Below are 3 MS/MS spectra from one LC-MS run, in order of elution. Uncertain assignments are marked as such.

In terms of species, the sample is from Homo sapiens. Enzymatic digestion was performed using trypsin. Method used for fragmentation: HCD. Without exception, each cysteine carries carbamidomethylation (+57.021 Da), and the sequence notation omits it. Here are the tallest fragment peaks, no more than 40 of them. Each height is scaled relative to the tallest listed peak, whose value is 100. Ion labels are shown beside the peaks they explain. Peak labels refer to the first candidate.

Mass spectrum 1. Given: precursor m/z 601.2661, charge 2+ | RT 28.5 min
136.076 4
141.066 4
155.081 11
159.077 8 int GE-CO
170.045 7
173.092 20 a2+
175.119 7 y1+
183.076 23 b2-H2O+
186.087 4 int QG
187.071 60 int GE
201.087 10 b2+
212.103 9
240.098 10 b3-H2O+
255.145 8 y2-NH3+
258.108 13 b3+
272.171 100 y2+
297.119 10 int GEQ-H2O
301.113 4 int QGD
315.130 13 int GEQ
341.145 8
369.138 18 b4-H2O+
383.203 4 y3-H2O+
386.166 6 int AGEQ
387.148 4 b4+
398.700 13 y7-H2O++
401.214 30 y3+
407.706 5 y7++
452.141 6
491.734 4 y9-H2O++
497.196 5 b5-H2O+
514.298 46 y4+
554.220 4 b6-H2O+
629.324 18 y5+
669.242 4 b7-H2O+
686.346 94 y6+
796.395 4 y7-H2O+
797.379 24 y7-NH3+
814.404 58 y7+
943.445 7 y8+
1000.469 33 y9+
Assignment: EAGEQGDIEPR via the M+1 peak 90%
Neutral mass: 1200.518 Da (M+1 peak)

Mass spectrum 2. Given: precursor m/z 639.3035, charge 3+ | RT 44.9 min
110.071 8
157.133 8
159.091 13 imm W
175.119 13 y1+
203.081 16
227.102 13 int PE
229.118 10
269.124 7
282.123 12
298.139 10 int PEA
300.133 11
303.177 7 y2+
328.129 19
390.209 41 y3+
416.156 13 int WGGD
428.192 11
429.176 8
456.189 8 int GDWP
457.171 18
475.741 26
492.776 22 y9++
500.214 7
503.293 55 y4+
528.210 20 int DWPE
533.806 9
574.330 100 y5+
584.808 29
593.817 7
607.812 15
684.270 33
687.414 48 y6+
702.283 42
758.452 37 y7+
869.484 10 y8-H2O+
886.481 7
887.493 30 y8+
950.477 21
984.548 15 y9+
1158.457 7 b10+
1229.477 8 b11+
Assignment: (+43.01)-Q(+0.98)GTWGGDWPEALAISQR 80% or (+43.01)-QGTWGGDWPEALAISQR via the M+1 peak 20%
Deamidation and a 13C precursor both add about 1 Da.
Neutral mass: 1914.889 Da

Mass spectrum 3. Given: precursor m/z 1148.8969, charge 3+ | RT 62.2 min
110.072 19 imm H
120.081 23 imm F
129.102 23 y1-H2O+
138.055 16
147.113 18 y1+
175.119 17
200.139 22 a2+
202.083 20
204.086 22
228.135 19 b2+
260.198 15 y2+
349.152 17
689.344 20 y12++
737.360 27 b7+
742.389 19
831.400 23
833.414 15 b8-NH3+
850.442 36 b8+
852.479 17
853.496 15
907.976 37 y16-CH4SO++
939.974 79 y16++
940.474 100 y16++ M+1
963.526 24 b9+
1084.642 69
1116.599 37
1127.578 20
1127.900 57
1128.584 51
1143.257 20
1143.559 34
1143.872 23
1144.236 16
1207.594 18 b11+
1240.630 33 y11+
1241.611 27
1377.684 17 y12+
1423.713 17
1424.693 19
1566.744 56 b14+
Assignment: NLGSEVHLIEDLMDPYLQHGEQGIM(+15.99)FTTLK 90%
Neutral mass: 3443.669 Da